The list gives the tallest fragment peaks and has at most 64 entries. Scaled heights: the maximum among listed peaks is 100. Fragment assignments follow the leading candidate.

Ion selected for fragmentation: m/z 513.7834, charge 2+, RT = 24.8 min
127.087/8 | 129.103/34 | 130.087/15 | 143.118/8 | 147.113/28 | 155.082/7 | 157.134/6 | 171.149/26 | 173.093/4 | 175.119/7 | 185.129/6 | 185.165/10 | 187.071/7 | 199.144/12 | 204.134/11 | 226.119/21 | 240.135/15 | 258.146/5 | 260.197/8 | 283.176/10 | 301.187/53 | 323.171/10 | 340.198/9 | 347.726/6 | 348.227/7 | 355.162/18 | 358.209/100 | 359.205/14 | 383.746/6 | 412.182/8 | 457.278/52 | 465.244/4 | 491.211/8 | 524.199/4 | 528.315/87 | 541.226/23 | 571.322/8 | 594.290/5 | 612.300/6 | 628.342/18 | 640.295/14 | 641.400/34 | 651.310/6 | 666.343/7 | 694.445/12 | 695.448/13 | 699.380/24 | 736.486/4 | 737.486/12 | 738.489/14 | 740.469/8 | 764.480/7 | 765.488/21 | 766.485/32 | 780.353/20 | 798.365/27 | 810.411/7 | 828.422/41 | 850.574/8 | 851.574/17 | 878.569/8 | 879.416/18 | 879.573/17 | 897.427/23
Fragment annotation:
mz,ion
175.12,y1
571.32,y5
628.34,y6
699.38,y7
828.42,y8
199.14,b2
810.41,y8-H2O
171.15,a2
ID: VVEAGPDAIR
Confidence: good
Lower-ranked matches: nothing close
Mods: none
Molecular formula: C44H75N13O15
Matched intensity: 13%
Bonds covered: 5 of 9
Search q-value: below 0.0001
Protein's organism: Moorella thermoacetica
Neutral mass: 1025.552 Da
Probably mixed in: EKPQEGEVIAVGPGK [z=3] - y1 147.11, y2 204.13, b2 258.15, y3 301.19, y4 358.21, y5 457.28, y6 528.32, b5 612.30, y7 641.40, y8 740.47, b7 798.37, b8 897.43

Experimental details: This one is from Moorella thermoacetica ATCC 39073. The sample: strain: ATCC 39073. Enzyme used for proteolysis: trypsin. Instrument: Orbitrap Fusion Lumos (fragmentation by HCD).